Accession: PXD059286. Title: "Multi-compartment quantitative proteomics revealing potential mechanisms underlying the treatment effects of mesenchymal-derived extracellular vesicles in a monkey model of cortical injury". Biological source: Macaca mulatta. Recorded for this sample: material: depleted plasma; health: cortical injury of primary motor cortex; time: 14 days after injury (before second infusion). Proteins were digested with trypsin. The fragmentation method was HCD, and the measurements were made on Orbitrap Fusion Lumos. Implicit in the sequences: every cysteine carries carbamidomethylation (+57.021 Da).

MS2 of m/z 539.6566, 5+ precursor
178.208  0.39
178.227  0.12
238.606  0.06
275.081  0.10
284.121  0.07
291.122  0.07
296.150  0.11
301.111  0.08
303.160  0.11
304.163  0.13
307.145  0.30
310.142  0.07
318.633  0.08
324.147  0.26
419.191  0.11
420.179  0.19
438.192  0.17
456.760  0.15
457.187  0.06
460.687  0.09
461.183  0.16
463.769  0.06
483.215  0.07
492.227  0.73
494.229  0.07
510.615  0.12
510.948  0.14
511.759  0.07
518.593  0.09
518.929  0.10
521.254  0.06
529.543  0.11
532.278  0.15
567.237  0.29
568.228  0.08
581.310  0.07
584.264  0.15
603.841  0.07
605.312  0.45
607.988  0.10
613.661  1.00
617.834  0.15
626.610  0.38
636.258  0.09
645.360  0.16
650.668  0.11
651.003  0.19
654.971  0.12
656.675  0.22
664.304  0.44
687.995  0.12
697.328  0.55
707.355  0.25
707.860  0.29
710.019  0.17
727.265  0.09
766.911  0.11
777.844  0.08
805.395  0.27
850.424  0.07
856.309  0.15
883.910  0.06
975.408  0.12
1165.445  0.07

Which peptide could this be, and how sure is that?
HWNECEPPDSRRPSEIVIGQCK
Confidence in the match: 0.99

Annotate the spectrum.
284.121: b4^2+
296.150: a2
303.160: y5^2+
307.145: y2
310.142: internal PPD
324.147: b2
420.179: b3-H2O
438.192: b3
492.227: y4
510.615: y13^3+
510.948: y13^3+ isotope
567.237: b4
581.310: y15^3+
605.312: y5
613.661: y16^3+
626.610: b15^3+
656.675: y17^3+
664.304: b16^3+
697.328: b17^3+
710.019: y18^3+
727.265: b5
856.309: b6
1165.445: b9

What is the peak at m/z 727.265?
m/z 727.265: b5, the first 5 residues (HWNEC), charge 1+.

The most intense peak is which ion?
Peak at m/z 613.661, assigned y16^3+: the last 16 residues (PPDSRRPSEIVIGQCK), charge 3+.